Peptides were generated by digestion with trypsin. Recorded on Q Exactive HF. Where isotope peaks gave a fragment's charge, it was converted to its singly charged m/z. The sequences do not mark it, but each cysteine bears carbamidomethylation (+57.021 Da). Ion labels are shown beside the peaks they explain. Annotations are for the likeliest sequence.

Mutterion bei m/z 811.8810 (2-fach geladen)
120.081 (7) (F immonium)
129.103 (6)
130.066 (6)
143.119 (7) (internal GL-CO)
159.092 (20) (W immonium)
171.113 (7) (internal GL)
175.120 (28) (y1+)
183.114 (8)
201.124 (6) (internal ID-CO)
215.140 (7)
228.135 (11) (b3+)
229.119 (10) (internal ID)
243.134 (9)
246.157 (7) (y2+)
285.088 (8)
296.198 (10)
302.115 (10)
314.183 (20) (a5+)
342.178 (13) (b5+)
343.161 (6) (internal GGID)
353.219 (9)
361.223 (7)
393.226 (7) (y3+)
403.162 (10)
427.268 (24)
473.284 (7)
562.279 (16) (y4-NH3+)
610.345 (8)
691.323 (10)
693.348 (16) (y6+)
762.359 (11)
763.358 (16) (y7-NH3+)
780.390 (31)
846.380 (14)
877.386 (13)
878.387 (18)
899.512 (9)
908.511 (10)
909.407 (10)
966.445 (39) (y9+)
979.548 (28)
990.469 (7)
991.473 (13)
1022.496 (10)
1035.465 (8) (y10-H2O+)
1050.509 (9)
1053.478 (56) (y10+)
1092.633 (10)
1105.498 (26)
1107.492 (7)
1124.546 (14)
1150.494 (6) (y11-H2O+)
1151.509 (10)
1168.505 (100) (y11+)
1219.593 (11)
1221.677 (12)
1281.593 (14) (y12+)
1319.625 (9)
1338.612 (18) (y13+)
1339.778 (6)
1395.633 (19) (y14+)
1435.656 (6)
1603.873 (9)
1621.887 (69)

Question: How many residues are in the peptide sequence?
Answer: Residue count: 17.

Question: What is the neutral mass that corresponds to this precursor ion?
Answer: M = (m/z − 1.00728) × 2 = 1621.747 Da.

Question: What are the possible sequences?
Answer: GGLGGIDSGESGGWFAR (secure, 99%)

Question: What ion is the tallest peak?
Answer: The identity of the m/z 1168.505 peak is y11+: the last 11 residues (DSGESGGWFAR), charge 1+.

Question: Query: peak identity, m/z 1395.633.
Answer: The signal at m/z 1395.633 corresponds to y14+, namely the last 14 residues (GGIDSGESGGWFAR), charge 1+.

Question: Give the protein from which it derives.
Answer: L,D-transpeptidase LppS (lppS2, A0ABY3YUX6), residues 212 to 228.